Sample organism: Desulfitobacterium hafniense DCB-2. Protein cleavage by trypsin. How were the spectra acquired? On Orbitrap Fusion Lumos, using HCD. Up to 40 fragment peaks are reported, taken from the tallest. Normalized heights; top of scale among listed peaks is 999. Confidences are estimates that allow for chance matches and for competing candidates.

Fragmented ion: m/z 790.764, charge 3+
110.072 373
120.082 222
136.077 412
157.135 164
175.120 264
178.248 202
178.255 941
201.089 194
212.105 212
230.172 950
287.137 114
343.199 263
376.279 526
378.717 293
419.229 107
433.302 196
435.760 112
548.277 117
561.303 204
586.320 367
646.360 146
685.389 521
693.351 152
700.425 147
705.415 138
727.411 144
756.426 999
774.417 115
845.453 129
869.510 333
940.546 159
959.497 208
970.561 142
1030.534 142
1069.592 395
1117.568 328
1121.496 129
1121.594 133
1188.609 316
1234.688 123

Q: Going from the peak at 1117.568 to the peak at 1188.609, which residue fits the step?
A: A residue mass of 71.037, that of alanine (A), matches the observed gap of 71.041.

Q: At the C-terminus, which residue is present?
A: Arginine, R.

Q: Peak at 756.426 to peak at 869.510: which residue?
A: Gap 113.084: leucine or isoleucine (L/I), residue mass 113.084.

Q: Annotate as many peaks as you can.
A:
* 175.120 = y1 +R
* 646.360 = y5
* 774.417 = y6 +Q
* 845.453 = y7 +A
* 959.497 = y8 +N
* 1030.534 = y9 +A
* 1117.568 = y10 +S
* 1188.609 = y11 +A
* 586.320 = b3 +[TMT6plex]-QNN
* 685.389 = b4 +V
* 756.426 = b5 +A
* 869.510 = b6 +L
* 940.546 = b7 +A
* 1069.592 = b8 +E
* 287.137 = y2-NH3
* 201.089 = int. AE
* 343.199 = int. QLT
* 230.172 = cleaved tag

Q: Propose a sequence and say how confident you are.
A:
1) [TMT6plex]-QNNVALAEIASANAQLTQER: 99%

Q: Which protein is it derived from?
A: Secretion protein HlyD family protein (Dhaf_2115, B8FS13), residues 111 to 130.